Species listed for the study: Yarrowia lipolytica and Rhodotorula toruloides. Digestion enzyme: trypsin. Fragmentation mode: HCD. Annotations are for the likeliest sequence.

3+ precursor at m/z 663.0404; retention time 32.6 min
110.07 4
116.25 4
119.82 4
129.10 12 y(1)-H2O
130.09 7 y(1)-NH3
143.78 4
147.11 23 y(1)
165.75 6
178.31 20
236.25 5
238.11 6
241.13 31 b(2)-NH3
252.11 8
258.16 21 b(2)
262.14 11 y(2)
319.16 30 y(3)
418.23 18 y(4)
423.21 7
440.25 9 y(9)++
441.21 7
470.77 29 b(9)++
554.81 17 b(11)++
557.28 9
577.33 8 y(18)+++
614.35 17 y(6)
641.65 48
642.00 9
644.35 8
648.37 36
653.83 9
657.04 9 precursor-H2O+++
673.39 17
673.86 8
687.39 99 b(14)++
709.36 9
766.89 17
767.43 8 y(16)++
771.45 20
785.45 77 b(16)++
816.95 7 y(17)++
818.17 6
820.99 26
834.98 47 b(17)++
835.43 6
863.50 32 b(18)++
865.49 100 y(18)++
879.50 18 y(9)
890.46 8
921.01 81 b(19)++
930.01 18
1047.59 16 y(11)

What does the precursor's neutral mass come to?
In daltons, 1986.099, from (m/z − 1.00728) × 3.

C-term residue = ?
Lysine, i.e. K.

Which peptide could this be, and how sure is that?
TRPVGTTARPAPPAPVVGDK
Estimated probability: 0.99